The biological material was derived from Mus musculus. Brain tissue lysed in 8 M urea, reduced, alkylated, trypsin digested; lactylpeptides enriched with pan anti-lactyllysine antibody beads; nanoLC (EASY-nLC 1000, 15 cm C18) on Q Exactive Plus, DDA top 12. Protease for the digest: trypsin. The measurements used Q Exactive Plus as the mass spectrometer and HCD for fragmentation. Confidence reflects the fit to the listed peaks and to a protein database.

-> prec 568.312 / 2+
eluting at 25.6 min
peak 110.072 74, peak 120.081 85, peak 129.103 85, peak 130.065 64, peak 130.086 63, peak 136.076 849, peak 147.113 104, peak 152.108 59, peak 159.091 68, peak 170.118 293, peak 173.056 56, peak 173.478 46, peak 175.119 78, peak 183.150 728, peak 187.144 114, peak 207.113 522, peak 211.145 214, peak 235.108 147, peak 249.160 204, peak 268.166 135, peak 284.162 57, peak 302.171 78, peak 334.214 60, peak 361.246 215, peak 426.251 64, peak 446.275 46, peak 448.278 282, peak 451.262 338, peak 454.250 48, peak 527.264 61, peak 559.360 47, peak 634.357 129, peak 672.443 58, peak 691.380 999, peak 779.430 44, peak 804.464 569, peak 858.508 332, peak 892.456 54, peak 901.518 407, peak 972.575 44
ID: YAPLGWSK(+86.04)K
Chance of being right: 90%
PTMs: hydroxyisobutyrylation on K8; Elemental formula: C55H82N12O14; Calculated monoisotopic mass: 1134.6073 Da; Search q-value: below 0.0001
Ion assignments: 129.103 y(1)-H2O | 130.086 y(1)-NH3 | 136.076 immonium Y | 147.113 y(1) | 159.091 immonium W | 183.150 int(PL-CO) | 207.113 a(2) | 211.145 int(PL) | 235.108 b(2) | 268.166 int(PLG) | 284.162 int(SK(+86.04)-H2O) | 302.171 int(SK(+86.04)) | 361.246 y(2) | 448.278 y(3) | 451.262 y(7)(2+) | 454.250 int(PLGW) | 634.357 y(4) | 691.380 y(5) | 804.464 y(6) | 901.518 y(7)